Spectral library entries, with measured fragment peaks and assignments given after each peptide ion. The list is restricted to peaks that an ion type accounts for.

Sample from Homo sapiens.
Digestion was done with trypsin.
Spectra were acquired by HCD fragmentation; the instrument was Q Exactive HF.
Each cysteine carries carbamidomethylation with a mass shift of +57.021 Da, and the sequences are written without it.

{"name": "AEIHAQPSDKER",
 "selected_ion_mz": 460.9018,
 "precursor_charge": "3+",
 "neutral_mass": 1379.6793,
 "masses": [173.092, 175.119, 200.104, 201.087, 208.120, 209.103, 223.155, 251.150, 304.161, 322.187, 337.162, 356.512, 366.187, 394.205, 421.706, 432.255, 450.244, 451.226, 465.734, 522.268, 525.263, 525.754, 530.250, 534.264, 547.282, 590.805, 634.316, 650.330, 731.366, 859.426, 930.465],
 "heights": [55, 67, 11, 60, 11, 50, 25, 51, 19, 11, 18, 65, 55, 28, 16, 50, 15, 41, 16, 21, 15, 14, 23, 79, 37, 13, 40, 25, 100, 20, 38],
 "ion": ["a2", "y1", "int AQ", "b2", "y3-17^2", "int HA", "int IH-28", "int IH", "y2", "int IHA", "int HAQ", "y9^3", "y6^2", "y10^3", "y7-17^2", "y3", "int IHAQ", "b4", "y8^2", "b5", "y9-18^2", "y9-17^2", "y4-17", "y9^2", "y4", "y10^2", "y5", "b6", "y6", "y7", "y8"]}
Match confidence: 0.99

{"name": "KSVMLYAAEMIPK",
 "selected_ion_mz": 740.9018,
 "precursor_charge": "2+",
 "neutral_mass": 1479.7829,
 "masses": [129.102, 130.086, 136.076, 147.113, 199.108, 226.154, 244.165, 419.232, 922.469, 993.506, 1124.547],
 "heights": [92, 18, 45, 48, 22, 19, 100, 12, 14, 17, 23],
 "ion": ["y1-18", "y1-17", "immonium Y", "y1", "b2-17", "y2-18", "y2", "int LYAA", "y8", "b9", "b10"]}
Match confidence: 0.99

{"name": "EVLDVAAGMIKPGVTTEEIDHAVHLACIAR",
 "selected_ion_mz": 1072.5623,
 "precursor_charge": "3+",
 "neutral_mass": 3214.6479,
 "masses": [155.081, 175.119, 201.123, 226.155, 229.118, 254.151, 328.185, 439.216, 457.228, 538.288, 556.297, 574.312, 590.305, 627.338, 703.392, 755.396, 840.452, 886.436, 939.518, 996.521, 1010.558, 1036.514, 1045.028, 1066.569, 1066.885, 1109.078, 1147.623, 1165.620, 1188.613, 1259.652, 1262.637, 1295.171, 1330.686],
 "heights": [15, 26, 43, 16, 56, 14, 15, 29, 62, 17, 20, 51, 22, 25, 18, 18, 47, 22, 34, 23, 28, 15, 100, 32, 43, 46, 30, 35, 16, 82, 15, 48, 61],
 "ion": ["int PG", "y1", "a2", "int KP", "b2", "int PGV", "int VLD", "b4-18", "b4", "b5-18", "b5", "y10^2", "y5", "b6", "y6", "b8", "y7", "b9", "y8", "y28^3", "y9", "y19-17^2", "y19^2", "p-18^3", "p-17^3", "y20^2", "y10", "y21^2", "b23^2", "y23^2", "y11", "y24^2", "y25^2"]}
Match confidence: 0.99

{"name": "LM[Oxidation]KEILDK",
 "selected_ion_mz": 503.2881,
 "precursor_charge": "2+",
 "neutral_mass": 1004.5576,
 "masses": [129.102, 130.086, 147.113, 197.129, 244.128, 261.126, 262.140, 375.222, 414.743, 446.743, 454.265, 471.289, 484.310, 488.309, 518.263, 599.339, 617.350, 631.347, 745.448, 828.480, 892.480],
 "heights": [100, 29, 56, 24, 6, 11, 28, 14, 15, 33, 6, 50, 9, 15, 9, 15, 21, 7, 58, 15, 8],
 "ion": ["y1-18", "y1-17", "y1", "b2-64", "y2-18", "b2", "y2", "y3", "y7-64^2", "y7^2", "b4-64", "p-64^2", "int KEIL", "y4", "b4", "y5-18", "y5", "b5", "y6", "y7-64", "y7"]}
Match confidence: 0.99